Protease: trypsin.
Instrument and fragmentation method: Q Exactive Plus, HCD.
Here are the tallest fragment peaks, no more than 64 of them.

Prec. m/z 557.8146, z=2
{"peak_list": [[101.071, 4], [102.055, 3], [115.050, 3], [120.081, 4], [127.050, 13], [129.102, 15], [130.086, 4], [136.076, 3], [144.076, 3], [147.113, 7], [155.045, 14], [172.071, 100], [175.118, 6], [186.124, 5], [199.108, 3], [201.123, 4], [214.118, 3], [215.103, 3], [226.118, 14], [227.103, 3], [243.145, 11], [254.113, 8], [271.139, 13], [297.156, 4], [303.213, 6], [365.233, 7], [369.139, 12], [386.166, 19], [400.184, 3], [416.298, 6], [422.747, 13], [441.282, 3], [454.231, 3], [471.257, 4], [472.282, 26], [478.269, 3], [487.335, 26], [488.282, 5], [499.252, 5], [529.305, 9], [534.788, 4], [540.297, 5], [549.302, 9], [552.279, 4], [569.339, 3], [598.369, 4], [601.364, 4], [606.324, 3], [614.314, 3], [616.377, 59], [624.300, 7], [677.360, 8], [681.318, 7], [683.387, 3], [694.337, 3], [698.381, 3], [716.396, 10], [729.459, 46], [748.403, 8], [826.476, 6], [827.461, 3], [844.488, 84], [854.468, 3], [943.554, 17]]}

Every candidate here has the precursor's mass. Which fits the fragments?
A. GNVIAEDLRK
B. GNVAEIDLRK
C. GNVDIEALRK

Candidate C. Matching b and y ions: 10 for A, 10 for B and 16 for C.

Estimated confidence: confident, 99%
Interpreted peaks: imm(E) = 102.06, y1-H2O = 129.10, y1-NH3 = 130.09, a2 = 144.08, y1 = 147.11, b2-NH3 = 155.05, b2 = 172.07, NV-CO internal = 186.12, NV internal = 214.12, VD internal = 215.10, a3 = 243.15, b3-NH3 = 254.11, b3 = 271.14, y2 = 303.21, y6(2+) = 365.23, b4-NH3 = 369.14, b4 = 386.17, y3 = 416.30, y7(2+) = 422.75, a5 = 471.26, y8(2+) = 472.28, y4 = 487.34, b5 = 499.25, y9(2+) = 529.31, parent-NH3(2+) = 549.30, y5-H2O = 598.37, y5 = 616.38, b7-H2O = 681.32, y6 = 729.46, y7-H2O = 826.48, y7-NH3 = 827.46, y7 = 844.49, y8 = 943.55
Another precursor seems to contribute: KAGAIGANNQAAQSMLK [z=3] - b5 = 441.28, y4 = 478.27, b7 = 569.34, y5 = 606.32, y6 = 677.36, b8 = 683.39, y7 = 748.40